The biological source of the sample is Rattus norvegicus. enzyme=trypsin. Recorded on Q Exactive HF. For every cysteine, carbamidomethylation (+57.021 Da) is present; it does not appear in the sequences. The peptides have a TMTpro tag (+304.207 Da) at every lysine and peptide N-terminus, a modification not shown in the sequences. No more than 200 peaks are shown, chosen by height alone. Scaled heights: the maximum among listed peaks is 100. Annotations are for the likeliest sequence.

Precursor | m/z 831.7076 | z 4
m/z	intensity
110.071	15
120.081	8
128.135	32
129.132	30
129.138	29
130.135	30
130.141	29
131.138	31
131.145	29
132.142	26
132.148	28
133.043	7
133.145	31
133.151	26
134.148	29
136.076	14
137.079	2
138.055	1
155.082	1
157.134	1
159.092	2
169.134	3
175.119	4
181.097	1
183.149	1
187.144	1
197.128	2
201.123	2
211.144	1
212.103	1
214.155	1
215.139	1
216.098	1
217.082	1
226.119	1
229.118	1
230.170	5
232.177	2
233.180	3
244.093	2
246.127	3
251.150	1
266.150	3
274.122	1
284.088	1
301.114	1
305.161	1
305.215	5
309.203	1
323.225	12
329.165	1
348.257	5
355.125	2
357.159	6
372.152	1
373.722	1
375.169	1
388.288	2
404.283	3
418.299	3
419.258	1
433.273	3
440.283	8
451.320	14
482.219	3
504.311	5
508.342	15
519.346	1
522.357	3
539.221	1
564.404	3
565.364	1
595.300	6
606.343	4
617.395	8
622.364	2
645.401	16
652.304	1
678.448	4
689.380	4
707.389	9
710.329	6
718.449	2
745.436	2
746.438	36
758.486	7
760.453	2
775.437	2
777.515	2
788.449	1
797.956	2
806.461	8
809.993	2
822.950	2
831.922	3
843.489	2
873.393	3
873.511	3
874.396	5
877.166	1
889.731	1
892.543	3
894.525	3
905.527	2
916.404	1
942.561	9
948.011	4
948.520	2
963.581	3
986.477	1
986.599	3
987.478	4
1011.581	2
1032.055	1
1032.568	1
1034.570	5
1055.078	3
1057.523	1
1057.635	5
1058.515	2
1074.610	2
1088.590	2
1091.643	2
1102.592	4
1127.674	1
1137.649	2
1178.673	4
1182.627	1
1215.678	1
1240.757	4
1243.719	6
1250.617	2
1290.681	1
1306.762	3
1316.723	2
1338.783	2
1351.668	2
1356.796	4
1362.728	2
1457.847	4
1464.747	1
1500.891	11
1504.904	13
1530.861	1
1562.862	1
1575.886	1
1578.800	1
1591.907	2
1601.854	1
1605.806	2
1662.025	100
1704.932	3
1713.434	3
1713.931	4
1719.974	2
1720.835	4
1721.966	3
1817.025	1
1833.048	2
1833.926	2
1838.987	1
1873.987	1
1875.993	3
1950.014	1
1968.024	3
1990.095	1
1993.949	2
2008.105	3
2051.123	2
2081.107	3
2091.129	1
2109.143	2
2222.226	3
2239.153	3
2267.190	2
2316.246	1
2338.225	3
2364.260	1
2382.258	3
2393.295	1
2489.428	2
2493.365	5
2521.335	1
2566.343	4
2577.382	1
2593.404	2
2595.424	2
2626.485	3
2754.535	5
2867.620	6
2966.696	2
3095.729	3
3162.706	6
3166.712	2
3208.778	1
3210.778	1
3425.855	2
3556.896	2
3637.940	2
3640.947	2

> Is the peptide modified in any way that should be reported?
Nope.

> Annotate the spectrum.
y1 +K = 451.320, y2 +G = 508.342, y3 +H = 645.401, y4 +I = 758.486, y5 +D = 873.511, y6 +L = 986.599, y7 +A = 1057.635, y8 +W = 1243.719, y8++ = 622.364, y9 +L = 1356.796, y10 +T = 1457.847, y11++ +H = 797.956, y14++ +GDQ = 948.011, y15 +L = 2008.105, y16 +T = 2109.143, y16++ = 1055.078, y17 +I = 2222.226, y18 +C = 2382.258, b1 +Q = 433.273, b2 +A = 504.311, b3 +L = 617.395, b4 +E = 746.438, b5 +P = 843.489, b6 +V = 942.561, b7 +C = 1102.592, b8 +I = 1215.678, b9 +T = 1316.723, b12 +LGD = 1601.854, b15 +QHT = 1968.024, b16 +L = 2081.107, b17 +W = 2267.190, b18 +A = 2338.225, b20 +LD = 2566.343, y9-H2O = 1338.783, y15-H2O = 1990.095, y16-H2O = 2091.129, y18-H2O = 2364.260, y18-H2O++ = 1182.627, b15-H2O = 1950.014, b16-H2O++ = 1032.055, GDQ internal = 301.114, PVC internal = 357.159, CIT internal = 375.169, H immonium = 110.071, C(cam) immonium = 133.043, W immonium = 159.092, tag ion = 305.215, tag reporter = 128.135, tag reporter = 129.132, tag reporter = 129.138, tag reporter = 130.135, tag reporter = 130.141, tag reporter = 131.138, tag reporter = 131.145, tag reporter = 132.142, tag reporter = 132.148, tag reporter = 133.145, tag reporter = 133.151, tag reporter = 134.148, y14++ iso1 = 948.520

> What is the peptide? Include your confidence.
{"QALEPVCITLGDQHTLWALDIHGK": "very strong"}

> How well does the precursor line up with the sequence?
The theoretical value, m/z 831.7071, yields a relative error of +0.6 ppm.